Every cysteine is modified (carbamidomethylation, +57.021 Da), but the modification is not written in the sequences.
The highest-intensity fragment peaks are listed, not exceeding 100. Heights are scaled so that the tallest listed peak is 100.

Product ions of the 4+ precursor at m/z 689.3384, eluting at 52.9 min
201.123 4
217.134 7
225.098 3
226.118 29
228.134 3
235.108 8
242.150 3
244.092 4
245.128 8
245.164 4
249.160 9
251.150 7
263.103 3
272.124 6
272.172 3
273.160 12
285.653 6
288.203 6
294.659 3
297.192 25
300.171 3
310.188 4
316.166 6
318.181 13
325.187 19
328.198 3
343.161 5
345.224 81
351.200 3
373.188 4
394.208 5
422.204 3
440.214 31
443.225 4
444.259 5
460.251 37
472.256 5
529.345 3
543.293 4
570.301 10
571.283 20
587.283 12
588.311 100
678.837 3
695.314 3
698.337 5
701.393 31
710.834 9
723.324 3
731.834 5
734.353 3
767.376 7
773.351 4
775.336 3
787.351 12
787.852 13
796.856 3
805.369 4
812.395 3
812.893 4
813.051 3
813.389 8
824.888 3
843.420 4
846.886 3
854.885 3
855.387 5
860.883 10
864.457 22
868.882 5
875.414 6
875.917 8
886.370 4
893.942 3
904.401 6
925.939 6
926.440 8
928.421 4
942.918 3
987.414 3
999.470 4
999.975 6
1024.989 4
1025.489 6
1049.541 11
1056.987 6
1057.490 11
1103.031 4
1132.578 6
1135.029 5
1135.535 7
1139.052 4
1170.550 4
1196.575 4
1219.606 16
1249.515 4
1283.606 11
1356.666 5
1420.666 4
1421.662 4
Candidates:
1. GIFPAGVDFTTDLHSM(+15.99)GQYIQDGLR: 0.99
Molecular formula: C122H184N32O39S | Matched intensity: 77% | Order not shown by the fragments: G1-F3, G17-Q18, L24-R25
Peak labels: y2 288.203, y3 345.224, y4 460.251, y5 588.311, y5^2 294.659, y6 701.393, y6^2 351.200, y7 864.457, y9 1049.541, y10 1196.575, y11 1283.606, y12 1420.666, y12^2 710.834, y13^2 767.376, y14^2 824.888, y15^2 875.414, y16^2 925.939, y17^2 999.470, y18^2 1056.987, y20^2 1135.029, y21^2 1170.550, y22^3 813.051, b3 318.181, b6 543.293, y3-NH3 328.198, y4-NH3 443.225, y5-H2O 570.301, y5-NH3 571.283, y5-H2O^2 285.653, y10-CH4SO 1132.578, y11-CH4SO 1219.606, y12-CH4SO 1356.666, y12-CH4SO^2 678.837, y15-CH4SO^2 843.420, y16-CH4SO^2 893.942, y18-CH4SO^2 1024.989, y20-CH4SO^2 1103.031, b3-H2O 300.171, FP-CO internal 217.134, HS internal 225.098, PAG internal 226.118, AGV internal 228.134, DF-CO internal 235.108, IQ internal 242.150, QD internal 244.092, FP internal 245.128, LH internal 251.150, DF internal 263.103, GVD internal 272.124, FPA internal 316.166, PAGV internal 325.187, AGVD internal 343.161, FPAG internal 373.188, PAGVD internal 440.214, PAGVDF internal 587.283, y22^3 M+1 813.389, y15^2 M+1 875.917, y16^2 M+1 926.440, y17^2 M+1 999.975, y18-CH4SO^2 M+1 1025.489, y18^2 M+1 1057.490, y20^2 M+1 1135.535, y12 M+1 1421.662

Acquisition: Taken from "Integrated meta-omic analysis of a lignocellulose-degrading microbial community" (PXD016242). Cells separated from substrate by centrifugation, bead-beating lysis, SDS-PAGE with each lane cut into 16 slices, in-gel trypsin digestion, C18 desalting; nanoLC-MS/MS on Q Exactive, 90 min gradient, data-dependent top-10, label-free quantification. Sample details: organism: SEM1b microbial consortium (Ruminiclostridium thermocellum, Coprothermobacter proteolyticus, Methanothermobacter thermautotrophicus and others); material: cells from culture; medium: spruce cellulose medium; time: 23 h. Digestion protease: trypsin. Instrument: Q Exactive (fragmentation by HCD).